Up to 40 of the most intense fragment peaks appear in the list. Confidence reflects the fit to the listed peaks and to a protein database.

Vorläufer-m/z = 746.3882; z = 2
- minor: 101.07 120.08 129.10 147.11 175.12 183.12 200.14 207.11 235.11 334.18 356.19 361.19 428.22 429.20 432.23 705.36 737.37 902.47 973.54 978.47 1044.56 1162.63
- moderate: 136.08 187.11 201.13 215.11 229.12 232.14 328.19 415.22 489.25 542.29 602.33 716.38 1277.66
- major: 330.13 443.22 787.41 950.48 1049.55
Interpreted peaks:
| m/z | ion |
|---|---|
| 175.12 | y1 |
| 232.14 | y2 |
| 361.19 | y3 |
| 432.23 | y4 |
| 489.25 | y5 |
| 602.33 | y6 |
| 716.38 | y7 |
| 787.41 | y8 |
| 950.48 | y9 |
| 1049.55 | y10 |
| 1162.63 | y11 |
| 1277.66 | y12 |
| 215.11 | b2 |
| 330.13 | b3 |
| 443.22 | b4 |
| 542.29 | b5 |
| 705.36 | b6 |
| 187.11 | a2 |
| 415.22 | a4 |
| 201.13 | internal-DI-CO |
| 207.11 | internal-YA-CO |
| 229.12 | internal-DI |
| 235.11 | internal-YA |
| 328.19 | internal-VDI |
| 334.18 | internal-VYA |
| 136.08 | Imm-Y |
Hits:
#1 DVDIVYANIGAEGR 0.99
Modifications: none
Molecular formula: C64H102N18O23
Share of listed intensity explained: 89%
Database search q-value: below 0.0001
Stretches of unproven order: D1-V2

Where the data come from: Experimental condition: material: bacterial cells; medium: meat simulation medium; time: exponential growth phase. Protein cleavage by trypsin. Mass spectrometer Q Exactive HF-X, fragmentation HCD.